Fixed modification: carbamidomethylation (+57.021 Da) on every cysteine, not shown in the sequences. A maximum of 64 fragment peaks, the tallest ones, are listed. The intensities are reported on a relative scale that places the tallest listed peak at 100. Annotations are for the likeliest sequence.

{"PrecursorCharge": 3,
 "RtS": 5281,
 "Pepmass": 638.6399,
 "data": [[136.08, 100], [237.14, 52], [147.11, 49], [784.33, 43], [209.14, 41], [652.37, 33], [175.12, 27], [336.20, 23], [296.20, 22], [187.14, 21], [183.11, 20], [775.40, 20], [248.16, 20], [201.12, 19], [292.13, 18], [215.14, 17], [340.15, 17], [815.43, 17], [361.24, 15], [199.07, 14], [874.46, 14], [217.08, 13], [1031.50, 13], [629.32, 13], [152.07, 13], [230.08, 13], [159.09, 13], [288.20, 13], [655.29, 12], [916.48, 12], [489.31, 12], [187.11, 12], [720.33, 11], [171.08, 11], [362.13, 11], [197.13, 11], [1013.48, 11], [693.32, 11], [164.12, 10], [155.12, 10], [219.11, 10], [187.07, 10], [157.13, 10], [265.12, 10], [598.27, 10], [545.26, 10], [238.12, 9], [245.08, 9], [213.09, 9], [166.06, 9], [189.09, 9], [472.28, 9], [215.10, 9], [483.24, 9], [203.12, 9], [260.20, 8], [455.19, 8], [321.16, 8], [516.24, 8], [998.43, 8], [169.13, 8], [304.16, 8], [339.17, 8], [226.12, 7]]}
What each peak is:
  147.11 y1 +K
  248.16 y2 +T
  361.24 y3 +L
  489.31 y4 +Q
  652.37 y5 +Y
  815.43 y6 +Y
  916.48 y7 +T
  1031.50 y8 +D
  237.14 b2 +VH
  336.20 b3 +V
  483.24 b4 +M[+15.9949]
  598.27 b5 +D
  655.29 b6 +G
  784.33 b7 +E
  998.43 b9 +VD
  472.28 y4-NH3
  720.33 b7-CH4SO
  209.14 a2
  187.07 int. GE
  187.11 int. VD-CO
  187.14 int. LT-CO
  189.09 int. DT-CO
  197.13 int. LT-H2O
  199.07 int. DT-H2O
  215.10 int. VD
  215.14 int. LT
  217.08 int. DT
  265.12 int. TY
  292.13 int. YQ
  136.08 immonium Y
Sequence: VHVM[+15.9949]DGEVDTYYQLTK
Probability correct: 0.99
Elemental formula: C84H128N20O29S | Share of listed intensity explained: 61% | Bond coverage: 14 of 15 | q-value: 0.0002 | Observed mass: 1912.898 Da

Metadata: Species in the dataset: Caenorhabditis elegans and Homo sapiens. Digestion of the proteins employed trypsin. Instrument: Q Exactive HF; fragmentation: HCD.